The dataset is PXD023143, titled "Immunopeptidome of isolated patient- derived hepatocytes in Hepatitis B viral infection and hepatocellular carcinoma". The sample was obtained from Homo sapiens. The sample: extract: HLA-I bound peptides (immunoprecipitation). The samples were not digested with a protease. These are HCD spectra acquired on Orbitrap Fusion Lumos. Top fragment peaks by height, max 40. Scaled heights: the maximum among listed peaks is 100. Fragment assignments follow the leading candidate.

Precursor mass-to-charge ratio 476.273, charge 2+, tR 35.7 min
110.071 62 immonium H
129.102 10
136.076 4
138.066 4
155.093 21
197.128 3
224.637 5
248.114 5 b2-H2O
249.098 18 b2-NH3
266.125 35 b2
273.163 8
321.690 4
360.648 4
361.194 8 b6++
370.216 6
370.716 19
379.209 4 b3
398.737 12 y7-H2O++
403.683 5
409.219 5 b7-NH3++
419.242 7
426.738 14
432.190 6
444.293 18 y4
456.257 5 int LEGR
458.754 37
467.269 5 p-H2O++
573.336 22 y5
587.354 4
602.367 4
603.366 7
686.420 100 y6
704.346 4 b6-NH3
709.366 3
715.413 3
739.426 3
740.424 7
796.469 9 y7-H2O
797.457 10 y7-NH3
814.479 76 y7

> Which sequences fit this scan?
HQLEGRLV - 99%

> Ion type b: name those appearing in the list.
b2, b3 and b6.

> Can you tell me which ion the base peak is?
m/z 686.420 is identified as y6, representing the last 6 residues (LEGRLV), charge 1+.

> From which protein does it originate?
TNF receptor-associated factor 6 (TRAF6, Q9Y4K3), residues 300 to 307.

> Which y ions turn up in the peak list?
y4, y5, y6 and y7.